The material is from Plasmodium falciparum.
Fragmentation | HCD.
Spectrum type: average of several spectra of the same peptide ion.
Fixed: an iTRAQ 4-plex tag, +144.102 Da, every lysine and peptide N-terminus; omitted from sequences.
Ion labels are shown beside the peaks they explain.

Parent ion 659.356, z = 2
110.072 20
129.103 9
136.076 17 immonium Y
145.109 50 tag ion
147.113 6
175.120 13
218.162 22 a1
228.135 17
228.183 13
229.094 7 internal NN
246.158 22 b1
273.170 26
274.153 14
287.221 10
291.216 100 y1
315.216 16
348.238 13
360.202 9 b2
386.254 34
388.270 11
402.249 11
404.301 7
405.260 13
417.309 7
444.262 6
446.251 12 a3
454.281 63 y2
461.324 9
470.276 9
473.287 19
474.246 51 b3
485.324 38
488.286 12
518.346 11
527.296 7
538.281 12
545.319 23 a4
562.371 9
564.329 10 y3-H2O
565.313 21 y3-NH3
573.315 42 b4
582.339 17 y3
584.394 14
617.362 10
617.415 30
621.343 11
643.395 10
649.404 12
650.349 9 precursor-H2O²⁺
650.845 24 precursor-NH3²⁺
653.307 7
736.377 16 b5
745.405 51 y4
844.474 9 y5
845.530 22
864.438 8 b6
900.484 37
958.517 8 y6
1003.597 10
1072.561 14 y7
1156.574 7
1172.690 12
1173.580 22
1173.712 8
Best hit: TNNVYQYK, 99%
Modified residues: only the fixed ones
Intensity explained: 51%
Order not fixed by the main ion series: none